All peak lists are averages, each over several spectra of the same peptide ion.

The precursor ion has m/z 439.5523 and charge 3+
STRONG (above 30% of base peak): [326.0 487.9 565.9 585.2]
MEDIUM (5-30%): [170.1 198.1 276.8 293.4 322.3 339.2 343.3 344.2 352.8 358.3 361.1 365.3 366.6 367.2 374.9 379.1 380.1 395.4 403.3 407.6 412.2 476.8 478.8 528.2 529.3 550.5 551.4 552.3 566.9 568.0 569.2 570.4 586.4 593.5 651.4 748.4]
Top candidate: WRPEYGYFAK
Est. probability: 99%
PTMs: none | Calculated mass: 1315.6350 Da | Share of listed intensity explained: 63% | From protein: Putative NAD(P)-binding protein YbjT (ybjT, P75822) | Position in protein: 317-326 | Residues the ladder does not order: P3-E4, A9-K10
Explained peaks: y9++ 565.9, y5 585.2, y8++ 487.9, b2-NH3 326.0, b6++ 395.4, y4 528.2, y3 365.3, b4 569.2, b5++ 366.6, b8++ 550.5, y6++ 374.9, y6 748.4, a3 412.2, b2 343.3, b7++ 476.8, y5++ 293.4, y8-H2O++ 478.8, y4 M+1 529.3

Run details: The sample comes from Escherichia coli. Method used for fragmentation: CID. The fragment scans are low resolution (about ±0.5 m/z).